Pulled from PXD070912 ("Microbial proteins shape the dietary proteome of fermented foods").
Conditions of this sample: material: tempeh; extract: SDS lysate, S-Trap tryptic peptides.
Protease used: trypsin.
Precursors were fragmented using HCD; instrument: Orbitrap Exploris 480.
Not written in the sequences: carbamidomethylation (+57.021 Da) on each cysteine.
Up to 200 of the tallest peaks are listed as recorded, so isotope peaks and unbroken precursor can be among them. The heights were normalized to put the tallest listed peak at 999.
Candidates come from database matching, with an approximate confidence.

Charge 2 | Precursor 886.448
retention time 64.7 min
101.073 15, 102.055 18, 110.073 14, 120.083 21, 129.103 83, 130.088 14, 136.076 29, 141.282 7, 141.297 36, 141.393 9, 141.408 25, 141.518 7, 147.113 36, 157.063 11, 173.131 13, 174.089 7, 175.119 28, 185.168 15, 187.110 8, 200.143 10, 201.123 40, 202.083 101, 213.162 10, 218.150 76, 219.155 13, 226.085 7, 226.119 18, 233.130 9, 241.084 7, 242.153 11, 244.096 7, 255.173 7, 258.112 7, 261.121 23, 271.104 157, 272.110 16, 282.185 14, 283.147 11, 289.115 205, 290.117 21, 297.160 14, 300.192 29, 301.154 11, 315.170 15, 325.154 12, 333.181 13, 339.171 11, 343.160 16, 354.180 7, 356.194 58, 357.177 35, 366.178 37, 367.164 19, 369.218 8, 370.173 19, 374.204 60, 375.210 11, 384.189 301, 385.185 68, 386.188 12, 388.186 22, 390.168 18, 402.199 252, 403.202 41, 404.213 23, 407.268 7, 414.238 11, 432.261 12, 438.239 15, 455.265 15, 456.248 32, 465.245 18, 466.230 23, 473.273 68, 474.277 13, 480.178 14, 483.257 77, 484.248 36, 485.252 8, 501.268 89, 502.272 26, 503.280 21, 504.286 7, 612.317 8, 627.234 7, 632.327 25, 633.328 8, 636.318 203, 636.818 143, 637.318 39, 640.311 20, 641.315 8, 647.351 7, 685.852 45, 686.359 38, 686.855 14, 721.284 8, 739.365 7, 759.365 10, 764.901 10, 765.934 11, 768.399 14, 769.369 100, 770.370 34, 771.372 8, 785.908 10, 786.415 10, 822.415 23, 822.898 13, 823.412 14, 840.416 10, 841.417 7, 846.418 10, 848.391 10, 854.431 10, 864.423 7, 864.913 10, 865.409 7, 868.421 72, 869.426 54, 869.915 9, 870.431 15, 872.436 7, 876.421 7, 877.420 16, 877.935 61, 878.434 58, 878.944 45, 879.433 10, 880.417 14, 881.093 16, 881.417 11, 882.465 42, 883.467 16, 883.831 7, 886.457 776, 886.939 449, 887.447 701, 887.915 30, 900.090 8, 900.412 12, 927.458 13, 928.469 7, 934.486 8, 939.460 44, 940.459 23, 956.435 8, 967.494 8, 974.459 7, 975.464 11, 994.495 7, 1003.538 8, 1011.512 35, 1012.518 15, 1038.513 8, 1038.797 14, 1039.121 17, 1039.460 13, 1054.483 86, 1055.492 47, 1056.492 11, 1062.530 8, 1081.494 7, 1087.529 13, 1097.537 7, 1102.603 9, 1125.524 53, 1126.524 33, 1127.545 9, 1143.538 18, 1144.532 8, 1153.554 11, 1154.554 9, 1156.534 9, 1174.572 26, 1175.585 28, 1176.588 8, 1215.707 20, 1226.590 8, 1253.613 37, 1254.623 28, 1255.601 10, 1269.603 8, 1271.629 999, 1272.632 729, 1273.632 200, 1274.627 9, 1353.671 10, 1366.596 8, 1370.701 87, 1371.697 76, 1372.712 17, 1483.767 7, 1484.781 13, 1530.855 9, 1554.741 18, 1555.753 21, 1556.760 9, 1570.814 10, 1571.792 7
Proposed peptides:
1. SNSLVPYELHEVADAK - 0.99
Modifications: none
Elemental formula: C78H122N20O27
Calculated mass: 1770.8788 Da
Explained intensity: 57%
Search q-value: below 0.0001
Measured neutral mass: 1770.881 Da
Order not fixed by the main ion series: S1-N2, L9-H10
What each peak is: [(102.055, "imm E"), (110.073, "imm H"), (129.103, "y1-18"), (130.088, "y1-17"), (136.076, "imm Y"), (147.113, "y1"), (174.089, "a2"), (201.123, "y2-17"), (202.083, "b2"), (213.162, "int. LV"), (218.150, "y2"), (219.155, "y2 M+1"), (261.121, "a3"), (271.104, "b3-18"), (272.110, "b3-18 M+1"), (289.115, "b3"), (290.117, "b3 M+1"), (300.192, "int. SLV"), (315.170, "y3-18"), (333.181, "y3"), (357.177, "int. VADA"), (366.178, "int. HEV"), (374.204, "a4"), (375.210, "a4 M+1"), (384.189, "b4-18"), (390.168, "int. PYE"), (402.199, "b4"), (403.202, "b4 M+1"), (404.213, "y4"), (414.238, "int. NSLV"), (473.273, "a5"), (474.277, "a5 M+1"), (483.257, "b5-18"), (501.268, "b5"), (502.272, "b5 M+1"), (632.327, "y6"), (633.328, "y6 M+1"), (636.318, "y11(2+)"), (636.818, "y11(2+) M+1"), (637.318, "y11(2+) M+2"), (640.311, "int. PYELH"), (641.315, "int. PYELH M+1"), (685.852, "y12(2+)"), (686.359, "y12(2+) M+1"), (686.855, "y12(2+) M+2"), (769.369, "b14-17(2+)"), (785.908, "y14(2+)"), (786.415, "y14(2+) M+1"), (877.935, "prec-17(2+)"), (878.434, "prec-17(2+) M+1"), (882.465, "y8"), (883.467, "y8 M+1"), (994.495, "y9-17"), (1011.512, "y9"), (1012.518, "y9 M+1"), (1174.572, "y10"), (1175.585, "y10 M+1"), (1176.588, "y10 M+2"), (1253.613, "y11-18"), (1254.623, "y11-18 M+1"), (1269.603, "b11"), (1271.629, "y11"), (1272.632, "y11 M+1"), (1273.632, "y11 M+2"), (1274.627, "y11 M+3"), (1353.671, "y12-17"), (1370.701, "y12"), (1371.697, "y12 M+1"), (1372.712, "y12 M+2"), (1483.767, "y13"), (1554.741, "b14"), (1555.753, "b14 M+1"), (1556.760, "b14 M+2"), (1570.814, "y14")]